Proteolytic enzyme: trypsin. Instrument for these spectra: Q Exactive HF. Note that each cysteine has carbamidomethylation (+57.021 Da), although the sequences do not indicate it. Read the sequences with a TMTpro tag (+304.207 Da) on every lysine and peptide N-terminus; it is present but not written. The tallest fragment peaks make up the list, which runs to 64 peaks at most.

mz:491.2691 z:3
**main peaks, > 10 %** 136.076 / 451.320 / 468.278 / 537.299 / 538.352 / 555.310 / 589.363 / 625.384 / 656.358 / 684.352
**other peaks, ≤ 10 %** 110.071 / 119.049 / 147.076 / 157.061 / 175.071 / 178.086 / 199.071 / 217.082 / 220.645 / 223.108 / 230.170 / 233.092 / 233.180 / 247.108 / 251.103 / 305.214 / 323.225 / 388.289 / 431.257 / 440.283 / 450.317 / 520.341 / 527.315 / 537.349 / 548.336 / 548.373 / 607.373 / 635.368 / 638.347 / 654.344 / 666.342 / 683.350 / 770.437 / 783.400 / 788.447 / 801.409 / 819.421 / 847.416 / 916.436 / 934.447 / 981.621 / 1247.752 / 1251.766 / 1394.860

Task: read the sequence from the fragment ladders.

The precursor appears at m/z 491.2691 with charge 3+; its neutral mass is 1470.785 Da.

y series (read from the C-terminus; start 19.018, water plus a proton):
y1 451.320: +432.302 = K(+304.21)
y2 538.352: +87.032 = S
y3 625.384: +87.032 = S
y4 788.447: +163.063 = Y
Interval from the last y ion to the full peptide (MH+): 683.35 = a gap (residues unknown)

In the b series, reading runs from the N-terminus and begins at a proton (1.007):
b1 468.278: +467.271 = Y with the terminal +304.21
b2 555.310: +87.032 = S
b3 684.352: +129.042 = E
b4 847.416: +163.064 = Y
b5 934.447: +87.031 = S
Between the last b ion and the whole peptide (MH+ - H2O): 519.34 = a mass that would fit K(+304.21) + S

It matches YSEYSSK, which is 1470.785 Da by calculation.

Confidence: 99%
Annotated peaks: Y immonium 136.076; internal SS-CO 147.076; internal SS-H2O 157.061; internal SS 175.071; internal SE-H2O 199.071; internal SE 217.082; internal YS-CO 223.108; internal YS-H2O 233.092; internal YS 251.103; whole tag 305.214; a(1) 440.283; y(1) 451.320; b(1) 468.278; y(2)-H2O 520.341; a(2) 527.315; b(2)-H2O 537.299; y(2) 538.352; b(2) 555.310; y(3)-H2O 607.373; y(3) 625.384; a(3) 656.358; b(3)-H2O 666.342; b(3) 684.352; y(4)-H2O 770.437; y(4) 788.447; a(4) 819.421; b(4) 847.416; b(5)-H2O 916.436; b(5) 934.447